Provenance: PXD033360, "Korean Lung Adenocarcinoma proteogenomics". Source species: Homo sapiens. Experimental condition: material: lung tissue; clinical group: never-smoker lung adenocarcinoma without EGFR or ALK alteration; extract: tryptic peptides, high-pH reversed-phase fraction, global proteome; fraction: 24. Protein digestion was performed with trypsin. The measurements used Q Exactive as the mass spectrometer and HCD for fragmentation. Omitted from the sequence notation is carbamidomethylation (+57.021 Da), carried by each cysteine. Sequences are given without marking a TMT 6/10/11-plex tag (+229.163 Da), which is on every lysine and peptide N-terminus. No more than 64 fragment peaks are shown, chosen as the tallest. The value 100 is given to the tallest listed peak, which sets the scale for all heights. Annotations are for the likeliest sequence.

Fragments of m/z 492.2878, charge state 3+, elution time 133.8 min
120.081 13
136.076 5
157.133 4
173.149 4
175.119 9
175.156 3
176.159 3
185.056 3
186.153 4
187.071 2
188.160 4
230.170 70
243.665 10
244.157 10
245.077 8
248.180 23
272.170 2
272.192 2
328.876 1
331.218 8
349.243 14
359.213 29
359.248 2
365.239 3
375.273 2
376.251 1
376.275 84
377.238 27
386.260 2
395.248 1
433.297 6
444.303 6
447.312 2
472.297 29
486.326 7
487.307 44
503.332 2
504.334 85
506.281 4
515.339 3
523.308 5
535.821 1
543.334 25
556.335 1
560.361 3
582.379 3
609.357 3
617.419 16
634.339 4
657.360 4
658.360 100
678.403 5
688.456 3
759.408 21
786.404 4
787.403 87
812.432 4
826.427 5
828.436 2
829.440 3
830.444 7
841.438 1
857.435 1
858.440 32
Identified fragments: y1 at 376.275, y2 at 504.334, y3 at 617.419, y4 at 688.456, b1 at 359.213, b2 at 472.297, b3 at 543.334, b4 at 658.360, b5 at 787.403, b6 at 858.440, y1-NH3 at 359.248, y2-H2O at 486.326, y2-NH3 at 487.307, y2-NH3^2 at 244.157, a1 at 331.218, a2 at 444.303, a3 at 515.339, a5 at 759.408, a6 at 830.444, internal-AD at 187.071, internal-DE at 245.077, tag ion at 230.170
Suggested sequence: ELADEALQK
Probability: 99%
PTMs: only the fixed ones | Formula: C59[13C]8H113N13[15N]2O21 | Theoretical neutral mass: 1473.8445 Da | Share of listed intensity explained: 77% | Cleavages seen: 8 of 8 | Measured neutral mass: 1473.842 Da | Residues the ladder does not order: none